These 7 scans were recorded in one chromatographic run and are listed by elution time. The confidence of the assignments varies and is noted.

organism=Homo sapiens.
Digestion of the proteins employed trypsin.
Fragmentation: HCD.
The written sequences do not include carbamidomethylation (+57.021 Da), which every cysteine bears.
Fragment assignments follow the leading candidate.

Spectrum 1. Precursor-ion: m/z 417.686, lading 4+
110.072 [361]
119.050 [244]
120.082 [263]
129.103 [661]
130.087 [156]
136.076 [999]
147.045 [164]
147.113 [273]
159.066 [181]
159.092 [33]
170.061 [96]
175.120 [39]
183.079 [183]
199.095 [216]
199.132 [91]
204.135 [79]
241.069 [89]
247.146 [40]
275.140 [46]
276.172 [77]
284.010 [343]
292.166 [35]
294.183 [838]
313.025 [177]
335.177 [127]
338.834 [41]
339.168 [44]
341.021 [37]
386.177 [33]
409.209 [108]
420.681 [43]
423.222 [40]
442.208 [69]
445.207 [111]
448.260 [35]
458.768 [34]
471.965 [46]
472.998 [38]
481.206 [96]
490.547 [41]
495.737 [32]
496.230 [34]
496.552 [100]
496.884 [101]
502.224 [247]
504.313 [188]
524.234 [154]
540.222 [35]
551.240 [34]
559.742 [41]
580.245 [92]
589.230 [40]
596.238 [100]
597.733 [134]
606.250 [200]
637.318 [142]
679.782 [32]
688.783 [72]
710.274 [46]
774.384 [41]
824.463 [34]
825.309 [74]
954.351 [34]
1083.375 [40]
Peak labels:
147.113  y1
294.183  y2
409.209  y3
524.234  y4
637.318  y5
774.384  y6
445.207  y7++
502.224  y8++
559.742  y9++
688.783  y11++
292.166  b2
129.103  y1-H2O
130.087  y1-NH3
276.172  y2-H2O
679.782  y11-H2O++
275.140  b2-NH3
481.206  internal-DHLD
110.072  imm. H
120.082  imm. F
136.076  imm. Y
Proposed sequence: YKEEN[Deamidated]NDHLDDFK
Assignment confidence: 0.85
Other candidates: YKEENN[Deamidated]DHLDDFK (0.15)
Same sequence; the site is what is uncertain.
Formula: C72H102N18O28; Calculated mass: 1666.7111 Da; Protein: Ubiquitin carboxyl-terminal hydrolase 8 (USP8, P40818); Stretches of unproven order: Y1-K2

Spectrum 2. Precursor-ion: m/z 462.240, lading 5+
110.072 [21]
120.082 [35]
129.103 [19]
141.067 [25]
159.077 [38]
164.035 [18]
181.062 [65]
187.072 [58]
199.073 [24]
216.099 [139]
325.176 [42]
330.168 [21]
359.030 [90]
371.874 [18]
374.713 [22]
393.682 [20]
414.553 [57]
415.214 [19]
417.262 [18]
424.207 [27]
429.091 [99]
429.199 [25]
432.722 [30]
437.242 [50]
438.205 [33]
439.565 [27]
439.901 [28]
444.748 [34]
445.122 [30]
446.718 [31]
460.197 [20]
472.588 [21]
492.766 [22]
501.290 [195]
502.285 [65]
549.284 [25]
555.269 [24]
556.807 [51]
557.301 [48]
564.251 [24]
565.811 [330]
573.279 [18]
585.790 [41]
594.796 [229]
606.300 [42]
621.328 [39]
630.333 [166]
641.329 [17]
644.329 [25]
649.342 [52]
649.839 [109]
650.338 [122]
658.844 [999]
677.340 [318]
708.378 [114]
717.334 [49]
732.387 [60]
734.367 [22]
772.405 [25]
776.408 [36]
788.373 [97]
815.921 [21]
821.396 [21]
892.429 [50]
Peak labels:
417.262  y3
732.387  y6
444.748  y7++
501.290  y8++
565.811  y9++
630.333  y10++
658.844  y11++
439.565  y11+++
708.378  y12++
472.588  y12+++
772.405  y14++
815.921  y15++
216.099  b2
564.251  b6
677.340  b7
821.396  b9
892.429  b10
446.718  b10++
129.103  y1-H2O
556.807  y9-H2O++
557.301  y9-NH3++
621.328  y10-H2O++
649.839  y11-H2O++
199.073  b2-NH3
330.168  b7-H2O++
438.205  b10-NH3++
649.342  a7
159.077  internal-GE-CO
187.072  internal-GE
429.199  internal-GEEI
110.072  imm. H
439.901  y11+++ 13C
650.338  y11-H2O++ 13C
Proposed sequence: SQGGPHLSGAVGEEIRPSMNRK
Assignment confidence: 0.99
Formula: C95H159N33O32S; Calculated mass: 2306.1550 Da; Protein: GRB2-related adapter protein 2 (GRAP2, O75791); Stretches of unproven order: S1-Q2, G3-H6, P17-M19, N20-K22

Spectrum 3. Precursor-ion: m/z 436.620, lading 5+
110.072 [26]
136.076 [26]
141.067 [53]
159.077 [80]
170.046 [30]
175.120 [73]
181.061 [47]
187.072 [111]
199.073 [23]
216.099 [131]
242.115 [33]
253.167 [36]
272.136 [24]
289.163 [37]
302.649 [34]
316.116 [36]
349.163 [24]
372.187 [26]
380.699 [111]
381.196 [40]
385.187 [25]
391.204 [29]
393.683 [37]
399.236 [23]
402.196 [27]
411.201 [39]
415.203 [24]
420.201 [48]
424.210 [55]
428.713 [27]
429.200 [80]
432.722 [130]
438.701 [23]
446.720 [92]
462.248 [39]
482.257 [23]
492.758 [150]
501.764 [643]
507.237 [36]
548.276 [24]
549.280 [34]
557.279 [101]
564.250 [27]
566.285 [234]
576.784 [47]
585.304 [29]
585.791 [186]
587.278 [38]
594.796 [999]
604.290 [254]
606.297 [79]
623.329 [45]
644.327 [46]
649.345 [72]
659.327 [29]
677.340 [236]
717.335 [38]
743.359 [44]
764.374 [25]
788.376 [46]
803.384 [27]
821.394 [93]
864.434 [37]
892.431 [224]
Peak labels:
175.120  y1
289.163  y2
420.201  y3
507.237  y4
604.290  y5
302.649  y5++
380.699  y6++
501.764  y8++
566.285  y9++
594.796  y10++
644.327  y11++
216.099  b2
564.250  b6
677.340  b7
764.374  b8
821.394  b9
411.201  b9++
892.431  b10
446.720  b10++
272.136  y2-NH3
743.359  y6-NH3
372.187  y6-NH3++
492.758  y8-H2O++
557.279  y9-H2O++
585.791  y10-H2O++
199.073  b2-NH3
659.327  b7-H2O
803.384  b9-H2O
402.196  b9-H2O++
649.345  a7
864.434  a10
159.077  internal-GE-CO
187.072  internal-GE
316.116  internal-GEE
349.163  internal-GGPH
399.236  internal-EIR
429.200  internal-GEEI
110.072  imm. H
Proposed sequence: SQGGPHLSGAVGEEIRPSMNR
Assignment confidence: 0.99
Formula: C89H147N31O31S; Calculated mass: 2178.0600 Da; Protein: GRB2-related adapter protein 2 (GRAP2, O75791); Stretches of unproven order: S1-Q2, G3-H6, E14-I15

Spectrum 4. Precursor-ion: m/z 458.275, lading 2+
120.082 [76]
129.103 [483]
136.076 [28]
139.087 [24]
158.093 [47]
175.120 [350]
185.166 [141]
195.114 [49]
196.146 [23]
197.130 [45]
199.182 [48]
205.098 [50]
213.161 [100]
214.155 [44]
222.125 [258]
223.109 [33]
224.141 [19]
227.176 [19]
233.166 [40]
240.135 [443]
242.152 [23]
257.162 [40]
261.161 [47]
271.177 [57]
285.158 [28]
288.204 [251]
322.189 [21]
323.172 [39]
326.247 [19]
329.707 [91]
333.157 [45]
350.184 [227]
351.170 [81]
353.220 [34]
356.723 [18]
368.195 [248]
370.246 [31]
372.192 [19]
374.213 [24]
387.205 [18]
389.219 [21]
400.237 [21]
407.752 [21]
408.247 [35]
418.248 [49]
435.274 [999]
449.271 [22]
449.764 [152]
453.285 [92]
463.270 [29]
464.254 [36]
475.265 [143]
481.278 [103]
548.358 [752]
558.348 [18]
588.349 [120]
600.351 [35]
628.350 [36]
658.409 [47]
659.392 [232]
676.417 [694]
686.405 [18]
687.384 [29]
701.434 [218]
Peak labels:
175.120  y1
288.204  y2
435.274  y3
548.358  y4
676.417  y5
240.135  b2
368.195  b3
481.278  b4
628.350  b5
158.093  y1-NH3
271.177  y2-NH3
418.248  y3-NH3
659.392  y5-NH3
222.125  b2-H2O
223.109  b2-NH3
350.184  b3-H2O
351.170  b3-NH3
463.270  b4-H2O
464.254  b4-NH3
453.285  a4
600.351  a5
449.271  p-H2O++
449.764  p-NH3++
214.155  internal-QI-CO
233.166  internal-IF-CO
242.152  internal-QI
257.162  internal-KQ
261.161  internal-IF
370.246  internal-KQI
389.219  internal-QIF
120.082  imm. F
Proposed sequence: [Gln->pyro-Glu]-QKQIFLR
Assignment confidence: 0.99
Formula: C43H70N12O10; Calculated mass: 914.5338 Da; Protein: GRB2-related adapter protein 2 (GRAP2, O75791); Stretches of unproven order: Q1-K2

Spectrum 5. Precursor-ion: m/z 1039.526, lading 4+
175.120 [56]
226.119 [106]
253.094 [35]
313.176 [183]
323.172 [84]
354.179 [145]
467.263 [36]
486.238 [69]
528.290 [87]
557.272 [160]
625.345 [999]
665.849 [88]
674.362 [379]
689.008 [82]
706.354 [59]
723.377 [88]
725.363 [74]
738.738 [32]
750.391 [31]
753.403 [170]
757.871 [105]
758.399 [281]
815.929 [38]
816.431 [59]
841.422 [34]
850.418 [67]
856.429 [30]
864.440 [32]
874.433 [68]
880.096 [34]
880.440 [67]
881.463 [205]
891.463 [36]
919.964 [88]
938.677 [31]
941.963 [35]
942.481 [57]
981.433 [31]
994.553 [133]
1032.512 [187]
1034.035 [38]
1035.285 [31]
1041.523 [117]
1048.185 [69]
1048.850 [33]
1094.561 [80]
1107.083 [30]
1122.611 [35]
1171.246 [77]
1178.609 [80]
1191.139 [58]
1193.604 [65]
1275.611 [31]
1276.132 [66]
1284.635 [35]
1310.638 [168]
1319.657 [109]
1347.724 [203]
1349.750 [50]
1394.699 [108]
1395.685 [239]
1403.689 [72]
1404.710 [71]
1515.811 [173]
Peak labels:
175.120  y1
528.290  y4
625.345  y5
313.176  y5++
753.403  y6
881.463  y7
994.553  y8
1122.611  y9
1347.724  y11
674.362  y11++
1515.811  y13
758.399  y13++
1404.710  b25++
864.440  y7-NH3
665.849  y11-NH3++
856.429  b15-H2O++
1276.132  b22-H2O++
1395.685  b25-H2O++
1035.285  p-NH3++++
226.119  internal-PQ
253.094  internal-DH
323.172  internal-PQP
354.179  internal-PQQ
467.263  internal-PLQQ
486.238  internal-PPQY
557.272  internal-PPQYA
Proposed sequence: LSDHPPTLPLQQHQHQ[Deamidated]PQPPQYAPAPQQLQQPPQQR
Assignment confidence: 0.15
Other candidates: LSDHPPTLPLQQHQ[Deamidated]HQPQPPQYAPAPQQLQQPPQQR (0.15); LSDHPPTLPLQQHQHQPQPPQ[Deamidated]YAPAPQQLQQPPQQR (0.15); LSDHPPTLPLQQ[Deamidated]HQHQPQPPQYAPAPQQLQQPPQQR (0.10); something else (0.45)
Same sequence; the site is what is uncertain.

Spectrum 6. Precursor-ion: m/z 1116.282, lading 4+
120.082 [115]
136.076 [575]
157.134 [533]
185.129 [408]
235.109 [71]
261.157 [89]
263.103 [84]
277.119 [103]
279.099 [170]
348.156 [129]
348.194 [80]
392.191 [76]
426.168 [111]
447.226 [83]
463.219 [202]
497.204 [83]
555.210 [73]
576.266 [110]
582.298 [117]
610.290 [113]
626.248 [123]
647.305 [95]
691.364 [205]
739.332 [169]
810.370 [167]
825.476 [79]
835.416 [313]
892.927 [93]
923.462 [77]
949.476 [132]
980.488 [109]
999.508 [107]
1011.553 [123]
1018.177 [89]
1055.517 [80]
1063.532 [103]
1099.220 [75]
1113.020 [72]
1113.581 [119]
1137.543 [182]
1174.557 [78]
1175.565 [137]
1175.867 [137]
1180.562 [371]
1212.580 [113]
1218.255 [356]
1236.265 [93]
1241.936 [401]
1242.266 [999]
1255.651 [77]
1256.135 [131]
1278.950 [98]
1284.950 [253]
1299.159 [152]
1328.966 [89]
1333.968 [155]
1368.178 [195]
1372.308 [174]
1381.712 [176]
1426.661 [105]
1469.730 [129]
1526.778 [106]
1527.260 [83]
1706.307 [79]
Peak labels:
261.157  y2
825.476  y7
1011.553  y8
1381.712  y11
691.364  y11++
835.416  y14++
892.927  y15++
949.476  y16++
1063.532  y18++
1299.159  y23++
1469.730  y26++
1137.543  y30+++
1180.562  y31+++
1218.255  y32+++
1241.936  y33+++
1284.950  y34+++
1333.968  y35+++
1372.308  y36+++
1426.661  y37+++
185.129  b2
348.194  b3
463.219  b4
610.290  b5
739.332  b6
810.370  b7
923.462  b8
157.134  a2
582.298  a5
235.109  internal-DF-CO
263.103  internal-DF
277.119  internal-FE
279.099  internal-YD
348.156  internal-FEA
426.168  internal-YDF
447.226  internal-ELGF
555.210  internal-YDFE
120.082  imm. F
136.076  imm. Y
1242.266  y33+++ 13C
Proposed sequence: ALYDFEALEDDELGFHSGEVVEVLDSSNPSWWTGRLHNK
Assignment confidence: 0.90
Formula: C200H289N51O66; Calculated mass: 4461.0826 Da; Protein: GRB2-related adapter protein 2 (GRAP2, O75791); Stretches of unproven order: A1-L2, D10-L13, G14-H16, S17-V21, E22-V23, S26-N28, P29-W31, T33-H37, N38-K39

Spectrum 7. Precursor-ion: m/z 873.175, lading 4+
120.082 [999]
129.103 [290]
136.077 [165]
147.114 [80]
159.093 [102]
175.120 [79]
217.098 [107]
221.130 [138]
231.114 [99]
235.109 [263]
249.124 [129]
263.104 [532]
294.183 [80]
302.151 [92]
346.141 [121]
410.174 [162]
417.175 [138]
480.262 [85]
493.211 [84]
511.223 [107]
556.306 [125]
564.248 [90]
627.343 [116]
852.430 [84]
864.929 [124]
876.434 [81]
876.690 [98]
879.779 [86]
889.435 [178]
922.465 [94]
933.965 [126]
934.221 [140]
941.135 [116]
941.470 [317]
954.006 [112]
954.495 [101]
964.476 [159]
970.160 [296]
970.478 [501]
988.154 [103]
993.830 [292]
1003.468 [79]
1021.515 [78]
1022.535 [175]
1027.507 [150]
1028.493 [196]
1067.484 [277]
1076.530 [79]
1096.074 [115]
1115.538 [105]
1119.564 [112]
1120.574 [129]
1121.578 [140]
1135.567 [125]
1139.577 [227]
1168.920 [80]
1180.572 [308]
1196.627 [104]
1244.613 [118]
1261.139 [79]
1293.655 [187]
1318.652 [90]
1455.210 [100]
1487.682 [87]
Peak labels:
147.114  y1
294.183  y2
480.262  y3
1067.484  y8
1180.572  y9
1293.655  y10
954.006  y16++
1022.535  y17++
1096.074  y18++
1139.577  y19++
941.135  y24+++
993.830  y26+++
1027.507  y27+++
1076.530  y28+++
263.104  b2
410.174  b3
511.223  b4
129.103  y1-H2O
493.211  b4-H2O
564.248  b5-H2O
235.109  a2
221.130  internal-FT-CO
231.114  internal-FT-H2O
249.124  internal-FT
120.082  imm. F
159.093  imm. W
941.470  y24+++ 13C
Proposed sequence: FDFTASGEDELSFHTGDVLKILSNQEEWFK
Assignment confidence: 0.90
Formula: C159H229N37O52; Calculated mass: 3488.6412 Da; Protein: GRB2-related adapter protein 2 (GRAP2, O75791); Stretches of unproven order: F1-D2, A5-S6, G7-L11, T15-K20, S23-E27